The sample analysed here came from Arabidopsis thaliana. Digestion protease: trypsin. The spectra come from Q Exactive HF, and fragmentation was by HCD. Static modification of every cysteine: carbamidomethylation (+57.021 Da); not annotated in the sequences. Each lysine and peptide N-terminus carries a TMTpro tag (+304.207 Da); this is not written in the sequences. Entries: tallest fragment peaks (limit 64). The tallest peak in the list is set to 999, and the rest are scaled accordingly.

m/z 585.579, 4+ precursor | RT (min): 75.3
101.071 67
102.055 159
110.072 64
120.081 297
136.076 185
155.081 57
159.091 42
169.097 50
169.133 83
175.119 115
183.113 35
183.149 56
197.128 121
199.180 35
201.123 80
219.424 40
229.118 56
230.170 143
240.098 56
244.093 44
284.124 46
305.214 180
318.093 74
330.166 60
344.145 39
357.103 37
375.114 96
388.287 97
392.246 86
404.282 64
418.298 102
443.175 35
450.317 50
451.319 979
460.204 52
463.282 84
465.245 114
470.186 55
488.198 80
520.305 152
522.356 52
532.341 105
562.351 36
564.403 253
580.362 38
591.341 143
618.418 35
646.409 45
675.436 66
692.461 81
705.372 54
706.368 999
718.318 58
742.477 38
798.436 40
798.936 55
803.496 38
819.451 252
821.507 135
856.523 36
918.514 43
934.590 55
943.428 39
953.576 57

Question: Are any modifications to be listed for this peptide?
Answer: No, there is none to report.

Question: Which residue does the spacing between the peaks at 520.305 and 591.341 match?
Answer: With a residue mass of 71.037, alanine (A) matches the gap of 71.036.

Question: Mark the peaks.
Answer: y1 at 451.319, y2 at 564.403, y3 at 692.461, y4 at 821.507, y5 at 934.590, b1 at 392.246, b2 at 463.282, b3 at 520.305, b4 at 591.341, b5 at 706.368, b6 at 819.451, b7 at 918.514, y3-17 at 675.436, y4-18 at 803.496, int(DI-28) at 201.123, int(DI) at 229.118, int(GAD) at 244.093, int(SDD) at 318.093, int(DDL) at 344.145, int(GSDD) at 375.114, immonium Q at 101.071, immonium E at 102.055, intact tag at 305.214

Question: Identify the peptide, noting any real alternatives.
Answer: {"SAGADIVGSDDLIEQIK": "very strong, 99%"}

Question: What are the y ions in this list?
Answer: y1, y2, y3, y4 and y5.

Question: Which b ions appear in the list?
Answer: b1, b2, b3, b4, b5, b6 and b7.

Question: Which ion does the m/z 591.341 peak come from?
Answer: The ion b4 gives the peak at m/z 591.341; it corresponds to the first 4 residues (SAGA), charge 1+.

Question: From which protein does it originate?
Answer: Large ribosomal subunit protein uL1c (RPL1, Q9LY66), residues 197 to 213 (shared; other genes: 3).